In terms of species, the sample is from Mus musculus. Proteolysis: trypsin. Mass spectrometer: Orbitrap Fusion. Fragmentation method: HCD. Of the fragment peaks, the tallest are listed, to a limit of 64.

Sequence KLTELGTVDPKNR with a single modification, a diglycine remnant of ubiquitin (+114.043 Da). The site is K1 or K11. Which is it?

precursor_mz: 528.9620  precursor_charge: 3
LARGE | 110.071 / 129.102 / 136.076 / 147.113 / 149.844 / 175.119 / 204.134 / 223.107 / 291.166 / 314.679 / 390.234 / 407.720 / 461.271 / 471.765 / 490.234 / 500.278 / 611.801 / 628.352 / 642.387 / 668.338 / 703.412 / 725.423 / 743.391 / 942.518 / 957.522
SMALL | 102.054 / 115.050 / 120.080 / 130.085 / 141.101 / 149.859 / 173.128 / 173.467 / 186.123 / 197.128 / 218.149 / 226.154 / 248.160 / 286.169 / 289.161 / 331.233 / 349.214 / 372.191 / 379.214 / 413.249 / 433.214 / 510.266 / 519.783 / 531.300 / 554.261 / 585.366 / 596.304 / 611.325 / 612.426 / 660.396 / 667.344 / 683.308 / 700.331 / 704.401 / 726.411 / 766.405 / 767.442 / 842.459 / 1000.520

The site that agrees with y4++ at 314.679, y4 at 628.352 and y5 at 743.391 is K11 and not K1. The site is K11: KLTELGTVDPK[+114.0429]NR.

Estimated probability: 0.99
Identified fragments:
175.119 → y1 +R
289.161 → y2 +N
531.300 → y3 +K[+114.0429]
628.352 → y4 +P
314.679 → y4++
743.391 → y5 +D
372.191 → y5++
842.459 → y6 +V
1000.520 → y8 +GT
585.366 → b5
642.387 → b6 +G
957.522 → b9 +TVD
611.325 → y4-NH3
725.423 → b7-H2O
726.411 → b7-NH3
102.054 → imm(E)